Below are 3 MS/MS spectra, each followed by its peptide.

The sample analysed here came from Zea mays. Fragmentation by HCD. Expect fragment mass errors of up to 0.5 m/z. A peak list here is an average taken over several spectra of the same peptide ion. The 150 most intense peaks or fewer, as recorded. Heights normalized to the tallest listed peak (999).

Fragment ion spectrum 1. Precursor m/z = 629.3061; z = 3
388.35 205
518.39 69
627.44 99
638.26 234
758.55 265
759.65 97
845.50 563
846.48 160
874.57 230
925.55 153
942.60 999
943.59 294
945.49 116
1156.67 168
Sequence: YQDSVHDVPSLQEVNR, 90%
Peak labels:
y3	388.35
y6	758.55
y6 M+1	759.65
y7	845.50
y7 M+1	846.48
y8-NH3	925.55
y8	942.60
y8 M+1	943.59
y10	1156.67

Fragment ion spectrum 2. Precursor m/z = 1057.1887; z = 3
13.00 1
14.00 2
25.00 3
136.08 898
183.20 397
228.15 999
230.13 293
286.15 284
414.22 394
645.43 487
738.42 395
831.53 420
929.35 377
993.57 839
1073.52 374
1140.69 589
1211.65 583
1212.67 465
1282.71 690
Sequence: VQAYLYDGYWEDIGTIAAFYNANLGITK, 90%
Peak labels:
imm(Y)	136.08
b2	228.15
y2-H2O	230.13
y6	645.43
b6	738.42
y9	993.57
b9	1073.52
y10	1140.69
y11	1211.65
y11 M+1	1212.67
y12	1282.71

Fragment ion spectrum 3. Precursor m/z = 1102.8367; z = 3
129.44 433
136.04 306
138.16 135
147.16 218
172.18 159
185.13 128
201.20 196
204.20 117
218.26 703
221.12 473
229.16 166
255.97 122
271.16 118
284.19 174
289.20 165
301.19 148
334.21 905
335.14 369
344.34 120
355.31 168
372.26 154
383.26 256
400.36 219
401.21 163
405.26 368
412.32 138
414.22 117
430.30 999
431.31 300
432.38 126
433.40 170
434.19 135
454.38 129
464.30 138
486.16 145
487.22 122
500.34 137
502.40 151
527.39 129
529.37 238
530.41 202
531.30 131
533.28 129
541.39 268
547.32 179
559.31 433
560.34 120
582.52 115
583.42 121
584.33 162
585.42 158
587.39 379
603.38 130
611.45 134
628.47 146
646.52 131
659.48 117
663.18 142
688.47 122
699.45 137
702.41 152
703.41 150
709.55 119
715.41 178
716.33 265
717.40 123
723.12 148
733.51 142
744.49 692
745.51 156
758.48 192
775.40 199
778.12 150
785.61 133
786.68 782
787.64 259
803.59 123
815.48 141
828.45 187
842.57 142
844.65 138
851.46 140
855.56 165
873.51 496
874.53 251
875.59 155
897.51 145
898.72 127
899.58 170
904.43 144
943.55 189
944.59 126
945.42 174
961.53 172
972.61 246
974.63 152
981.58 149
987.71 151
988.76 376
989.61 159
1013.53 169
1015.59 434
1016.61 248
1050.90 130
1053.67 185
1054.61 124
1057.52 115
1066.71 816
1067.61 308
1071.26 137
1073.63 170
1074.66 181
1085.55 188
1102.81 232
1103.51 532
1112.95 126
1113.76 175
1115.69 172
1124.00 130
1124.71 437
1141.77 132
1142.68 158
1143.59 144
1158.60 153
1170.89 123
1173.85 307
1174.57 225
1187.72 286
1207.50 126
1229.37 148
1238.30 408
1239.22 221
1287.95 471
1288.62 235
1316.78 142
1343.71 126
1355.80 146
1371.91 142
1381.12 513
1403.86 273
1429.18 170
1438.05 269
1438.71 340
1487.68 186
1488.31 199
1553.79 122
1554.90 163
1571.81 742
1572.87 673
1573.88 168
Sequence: YGIVNGEVEVDGVC(+57.02)DEPASENTVEGKEPDAK, 99%
Peak labels:
imm(Y)	136.04
y1	147.16
y2-NH3	201.20
y2	218.26
b2	221.12
b3	334.21
y4-H2O	412.32
y4	430.30
y4 M+1	431.31
b4	433.40
b5-H2O	529.37
b5	547.32
y5	559.31
y5 M+1	560.34
b7-H2O	715.41
y7	744.49
y7 M+1	745.51
y15^2	786.68
b8-NH3	815.48
y8	873.51
y8 M+1	874.53
b9-H2O or b18-H2O^2	943.55
b9	961.53
y9	972.61
y18^2	988.76
y20^2	1066.71
y10	1073.63
y21^2	1124.00
b11-NH3	1158.60
y22^2	1173.85
y11	1187.72
y23^2	1238.30
y24^2	1287.95
y12	1316.78
y13	1403.86
y15	1571.81
y15 M+1	1572.87